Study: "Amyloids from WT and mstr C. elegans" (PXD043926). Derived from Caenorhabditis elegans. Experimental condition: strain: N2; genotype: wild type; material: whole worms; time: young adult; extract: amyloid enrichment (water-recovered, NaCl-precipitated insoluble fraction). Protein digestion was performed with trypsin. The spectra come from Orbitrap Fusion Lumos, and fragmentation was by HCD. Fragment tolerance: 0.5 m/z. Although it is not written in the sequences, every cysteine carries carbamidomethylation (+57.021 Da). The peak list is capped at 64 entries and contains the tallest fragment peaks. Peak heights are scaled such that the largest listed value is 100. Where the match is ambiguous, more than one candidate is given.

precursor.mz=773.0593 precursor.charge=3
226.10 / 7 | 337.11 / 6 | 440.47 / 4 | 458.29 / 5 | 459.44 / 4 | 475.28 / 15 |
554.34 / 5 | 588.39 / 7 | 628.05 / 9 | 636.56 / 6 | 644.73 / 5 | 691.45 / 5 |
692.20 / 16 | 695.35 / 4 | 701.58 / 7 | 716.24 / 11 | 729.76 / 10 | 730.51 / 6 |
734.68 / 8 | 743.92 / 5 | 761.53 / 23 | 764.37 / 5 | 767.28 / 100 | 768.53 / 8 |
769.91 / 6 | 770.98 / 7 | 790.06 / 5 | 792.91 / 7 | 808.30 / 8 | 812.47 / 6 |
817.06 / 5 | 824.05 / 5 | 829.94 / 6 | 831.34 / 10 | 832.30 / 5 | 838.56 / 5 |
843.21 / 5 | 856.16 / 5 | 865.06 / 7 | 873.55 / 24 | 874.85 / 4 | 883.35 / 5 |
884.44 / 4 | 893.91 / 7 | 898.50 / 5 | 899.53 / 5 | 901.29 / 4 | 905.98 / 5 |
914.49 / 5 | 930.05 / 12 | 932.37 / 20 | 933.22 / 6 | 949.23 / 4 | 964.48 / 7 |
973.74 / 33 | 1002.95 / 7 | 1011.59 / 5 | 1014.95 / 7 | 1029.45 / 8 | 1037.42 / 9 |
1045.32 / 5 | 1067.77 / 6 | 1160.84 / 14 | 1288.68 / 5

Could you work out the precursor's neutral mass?
Result 2316.156 Da; calc: (m/z − 1.00728) × 3.

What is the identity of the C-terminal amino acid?
Arginine, written R.

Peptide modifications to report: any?
No reportable modification.

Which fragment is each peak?
precursor-H2O^3	767.28
y18^2	973.74
y16^2	873.55
y9	932.37
y19^3 or y13-H2O^2	692.20
y5	475.28
y17^2	930.05
y7	716.24
y8	831.34
y19^2	1037.42
b11-H2O^2 or b17-H2O^3	628.05
b9	1029.45
b18^2	1014.95
y13^2	701.58
b2-H2O	226.10
y6	588.39
y9 13C	933.22
y15^2	829.94
y12	1288.68
y8 13C	832.30
b13^2	743.92
y12^2	644.73

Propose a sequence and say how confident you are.
- ENKSLSQEIKDLTDQLGEGGR, probability 99%

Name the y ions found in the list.
y5, y6, y7, y8, y9, y12, y13, y15, y16, y17, y18 and y19.

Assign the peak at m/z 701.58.
m/z 701.58 represents y13^2, namely the last 13 residues (IKDLTDQLGEGGR), charge 2+.